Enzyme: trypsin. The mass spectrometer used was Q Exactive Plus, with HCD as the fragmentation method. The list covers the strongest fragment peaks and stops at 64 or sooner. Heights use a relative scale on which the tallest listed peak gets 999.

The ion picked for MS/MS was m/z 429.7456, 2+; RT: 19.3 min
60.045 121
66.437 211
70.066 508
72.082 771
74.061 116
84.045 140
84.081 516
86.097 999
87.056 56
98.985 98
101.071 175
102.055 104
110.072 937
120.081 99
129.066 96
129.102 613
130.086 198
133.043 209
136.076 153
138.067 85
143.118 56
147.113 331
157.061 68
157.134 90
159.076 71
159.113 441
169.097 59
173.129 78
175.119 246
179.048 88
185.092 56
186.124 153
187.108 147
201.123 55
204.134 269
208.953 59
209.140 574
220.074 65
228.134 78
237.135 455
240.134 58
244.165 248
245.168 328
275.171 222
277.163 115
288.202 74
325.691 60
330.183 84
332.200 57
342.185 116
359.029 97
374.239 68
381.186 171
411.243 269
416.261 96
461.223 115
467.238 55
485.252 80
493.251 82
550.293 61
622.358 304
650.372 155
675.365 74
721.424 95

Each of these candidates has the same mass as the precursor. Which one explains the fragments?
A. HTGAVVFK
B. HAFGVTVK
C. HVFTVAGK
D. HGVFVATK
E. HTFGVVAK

C

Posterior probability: 99%
Assignments: 147.11 is y1+ | 204.13 is y2+ | 275.17 is y3+ | 374.24 is y4+ | 622.36 is y6+ | 721.42 is y7+ | 237.14 is b2+ | 485.25 is b4+ | 129.10 is y1-H2O+ | 130.09 is y1-NH3+ | 186.12 is y2-H2O+ | 187.11 is y2-NH3+ | 467.24 is b4-H2O+ | 209.14 is a2+ | 228.13 is internal VAG | 72.08 is imm. V | 74.06 is imm. T | 84.08 is imm. K-NH3 | 110.07 is imm. H | 120.08 is imm. F